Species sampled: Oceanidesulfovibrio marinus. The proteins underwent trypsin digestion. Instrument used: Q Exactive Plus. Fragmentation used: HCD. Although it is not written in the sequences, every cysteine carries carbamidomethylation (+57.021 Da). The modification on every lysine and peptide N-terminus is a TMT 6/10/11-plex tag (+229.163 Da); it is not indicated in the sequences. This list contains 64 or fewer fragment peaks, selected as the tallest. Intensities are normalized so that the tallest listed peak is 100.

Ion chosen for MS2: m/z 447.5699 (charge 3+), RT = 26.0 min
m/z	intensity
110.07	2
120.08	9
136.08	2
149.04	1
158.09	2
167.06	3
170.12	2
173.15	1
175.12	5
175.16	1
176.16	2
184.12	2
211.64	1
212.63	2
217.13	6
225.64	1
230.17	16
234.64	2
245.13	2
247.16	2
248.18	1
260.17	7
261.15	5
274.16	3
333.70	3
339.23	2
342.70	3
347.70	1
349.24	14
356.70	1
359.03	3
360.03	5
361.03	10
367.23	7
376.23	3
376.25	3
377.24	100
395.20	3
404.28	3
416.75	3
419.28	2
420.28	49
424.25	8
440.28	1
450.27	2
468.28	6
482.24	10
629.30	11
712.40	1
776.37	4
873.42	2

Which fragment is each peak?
{"175.12": "y1", "395.20": "y3", "482.24": "y4", "629.30": "y5", "776.37": "y6", "873.42": "y7", "367.23": "b1", "184.12": "b1++", "468.28": "b2", "234.64": "b2++", "712.40": "b4", "356.70": "b4++", "158.09": "y1-NH3", "450.27": "b2-H2O", "225.64": "b2-H2O++", "274.16": "b3-H2O++", "347.70": "b4-H2O++", "339.23": "a1", "440.28": "a2", "110.07": "imm(H)", "120.08": "imm(F)", "136.08": "imm(Y)", "230.17": "intact tag"}

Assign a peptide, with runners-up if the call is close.
#1 HTPFFSGYR, probability 99%